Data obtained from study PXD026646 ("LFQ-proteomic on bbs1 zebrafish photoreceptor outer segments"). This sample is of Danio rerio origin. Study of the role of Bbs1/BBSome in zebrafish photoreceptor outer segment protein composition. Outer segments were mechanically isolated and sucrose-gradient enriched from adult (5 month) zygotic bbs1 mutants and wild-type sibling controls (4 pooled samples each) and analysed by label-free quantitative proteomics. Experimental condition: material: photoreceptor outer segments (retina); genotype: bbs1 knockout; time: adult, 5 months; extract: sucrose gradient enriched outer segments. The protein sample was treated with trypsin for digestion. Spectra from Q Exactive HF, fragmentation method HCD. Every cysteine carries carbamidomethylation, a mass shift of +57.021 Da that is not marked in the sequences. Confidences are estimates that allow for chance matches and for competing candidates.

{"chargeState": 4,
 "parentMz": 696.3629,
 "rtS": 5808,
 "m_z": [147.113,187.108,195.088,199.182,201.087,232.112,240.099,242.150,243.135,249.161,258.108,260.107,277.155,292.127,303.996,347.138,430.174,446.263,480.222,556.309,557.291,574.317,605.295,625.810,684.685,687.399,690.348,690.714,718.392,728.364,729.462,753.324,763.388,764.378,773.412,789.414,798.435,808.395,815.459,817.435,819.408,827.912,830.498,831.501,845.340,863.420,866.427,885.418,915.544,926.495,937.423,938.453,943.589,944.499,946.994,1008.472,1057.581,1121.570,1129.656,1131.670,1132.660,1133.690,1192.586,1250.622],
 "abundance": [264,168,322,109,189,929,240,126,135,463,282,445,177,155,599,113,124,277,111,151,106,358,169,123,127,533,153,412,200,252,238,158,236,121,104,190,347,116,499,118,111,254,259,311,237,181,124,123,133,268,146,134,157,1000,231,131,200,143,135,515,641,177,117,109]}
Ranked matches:
* LYQEALALAHTAGDAEAIEQLQEGLK | 0.90
Modified residues: none
Molecular formula: C122H196N32O42
Precursor error: +1.4 ppm
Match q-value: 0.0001
From protein: Tetratricopeptide repeat protein 19, mitochondrial (ttc19, A4QP73)
Protein positions: 358-383
Organism: Danio rerio
Neutral mass: 2781.422 Da
Peak assignments:
y1	147.113
a2	249.161
b2	277.155
y4	446.263
y5-18	556.309
y5-17	557.291
y5	574.317
b5	605.295
y6	687.399
b15^2	763.388
b7	789.414
y7-17	798.435
y7	815.459
b16-17^2	819.408
b16^2	827.912
b17^2	863.420
y8-18	926.495
y8	944.499
y9	1057.581